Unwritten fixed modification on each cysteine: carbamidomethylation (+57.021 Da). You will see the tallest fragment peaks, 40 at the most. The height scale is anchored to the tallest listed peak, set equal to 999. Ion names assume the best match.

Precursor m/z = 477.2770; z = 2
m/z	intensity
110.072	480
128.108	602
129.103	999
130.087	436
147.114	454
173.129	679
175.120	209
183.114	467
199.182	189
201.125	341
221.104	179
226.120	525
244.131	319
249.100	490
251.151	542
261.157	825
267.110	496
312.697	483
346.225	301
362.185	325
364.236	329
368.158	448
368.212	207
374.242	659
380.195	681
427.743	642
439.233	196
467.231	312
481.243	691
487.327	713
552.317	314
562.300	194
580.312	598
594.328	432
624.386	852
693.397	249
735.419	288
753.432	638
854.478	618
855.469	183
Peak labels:
| m/z | ion |
|---|---|
| 110.072 | immonium H |
| 129.103 | y1-H2O |
| 130.087 | y1-NH3 |
| 147.114 | y1 |
| 173.129 | a2 |
| 183.114 | b2-H2O |
| 201.125 | b2 |
| 244.131 | y2-NH3 |
| 249.100 | int EH-H2O |
| 251.151 | int HL |
| 261.157 | y2 |
| 267.110 | int EH |
| 312.697 | y5 2+ |
| 362.185 | int EHL-H2O |
| 364.236 | int HLI |
| 368.158 | int TEH |
| 368.212 | y6-H2O 2+ |
| 374.242 | y3 |
| 380.195 | int EHL |
| 427.743 | y7 2+ |
| 439.233 | a4 |
| 467.231 | b4 |
| 481.243 | int TEHL |
| 487.327 | y4 |
| 552.317 | a5 |
| 562.300 | b5-H2O |
| 580.312 | b5 |
| 624.386 | y5 |
| 693.397 | b6 |
| 735.419 | y6-H2O |
| 753.432 | y6 |
| 854.478 | y7 |
Best hit: VTEHLINK, probability 0.99
Mods: none | Elemental formula: C42H72N12O13 | Calculated mass: 952.5342 Da | Error: +5.5 ppm | Share of listed intensity explained: 86% | Species: Homo sapiens | Observed mass: 952.539 Da | Order not shown by the fragments: none

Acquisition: The biological source of the sample is Homo sapiens. For these spectra the fragmentation method was HCD.